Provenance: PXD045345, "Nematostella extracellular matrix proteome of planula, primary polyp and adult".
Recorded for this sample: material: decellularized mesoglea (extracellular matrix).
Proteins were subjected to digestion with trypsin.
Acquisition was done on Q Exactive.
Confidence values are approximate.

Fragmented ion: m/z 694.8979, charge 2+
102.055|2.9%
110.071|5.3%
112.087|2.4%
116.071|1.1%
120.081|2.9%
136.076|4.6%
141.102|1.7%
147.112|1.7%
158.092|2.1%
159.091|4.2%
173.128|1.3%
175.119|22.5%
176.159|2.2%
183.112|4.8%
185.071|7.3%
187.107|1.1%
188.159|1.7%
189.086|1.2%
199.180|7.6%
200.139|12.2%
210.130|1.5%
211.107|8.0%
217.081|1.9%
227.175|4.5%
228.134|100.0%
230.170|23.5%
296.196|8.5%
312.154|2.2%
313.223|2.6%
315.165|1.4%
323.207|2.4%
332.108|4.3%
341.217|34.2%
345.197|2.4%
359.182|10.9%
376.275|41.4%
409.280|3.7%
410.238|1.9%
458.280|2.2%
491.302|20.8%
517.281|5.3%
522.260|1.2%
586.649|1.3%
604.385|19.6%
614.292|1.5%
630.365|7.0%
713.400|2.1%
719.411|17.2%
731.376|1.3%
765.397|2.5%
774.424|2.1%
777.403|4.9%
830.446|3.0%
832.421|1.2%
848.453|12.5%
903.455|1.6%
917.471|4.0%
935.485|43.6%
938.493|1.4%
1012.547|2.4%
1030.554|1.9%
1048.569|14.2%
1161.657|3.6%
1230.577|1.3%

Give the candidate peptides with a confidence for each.
#1 INLLSEDLDK(tmt) 0.99

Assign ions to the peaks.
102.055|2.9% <immonium E>
110.071|5.3% <?>
112.087|2.4% <?>
116.071|1.1% <?>
120.081|2.9% <?>
136.076|4.6% <?>
141.102|1.7% <?>
147.112|1.7% <?>
158.092|2.1% <?>
159.091|4.2% <?>
173.128|1.3% <?>
175.119|22.5% <?>
176.159|2.2% <?>
183.112|4.8% <?>
185.071|7.3% <?>
187.107|1.1% <?>
188.159|1.7% <?>
189.086|1.2% <int. SE-CO>
199.180|7.6% <int. LL-CO>
200.139|12.2% <a2>
210.130|1.5% <?>
211.107|8.0% <b2-NH3>
217.081|1.9% <int. SE>
227.175|4.5% <int. LL>
228.134|100.0% <b2>
230.170|23.5% <intact tag>
296.196|8.5% <?>
312.154|2.2% <?>
313.223|2.6% <a3>
315.165|1.4% <?>
323.207|2.4% <b3-H2O>
332.108|4.3% <int. SED>
341.217|34.2% <b3>
345.197|2.4% <?>
359.182|10.9% <?>
376.275|41.4% <y1>
409.280|3.7% <?>
410.238|1.9% <?>
458.280|2.2% <?>
491.302|20.8% <y2>
517.281|5.3% <?>
522.260|1.2% <?>
586.649|1.3% <?>
604.385|19.6% <y3>
614.292|1.5% <?>
630.365|7.0% <?>
713.400|2.1% <?>
719.411|17.2% <y4>
731.376|1.3% <?>
765.397|2.5% <?>
774.424|2.1% <?>
777.403|4.9% <?>
830.446|3.0% <y5-H2O>
832.421|1.2% <?>
848.453|12.5% <y5>
903.455|1.6% <?>
917.471|4.0% <y6-H2O>
935.485|43.6% <y6>
938.493|1.4% <?>
1012.547|2.4% <?>
1030.554|1.9% <y7-H2O>
1048.569|14.2% <y7>
1161.657|3.6% <y8>
1230.577|1.3% <?>

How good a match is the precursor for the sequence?
Expected m/z 694.8954; deviation +3.7 ppm.

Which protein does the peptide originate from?
Tropomyosin (NEMVEDRAFT_v1g109978, A7S9G3), residues 50 to 59.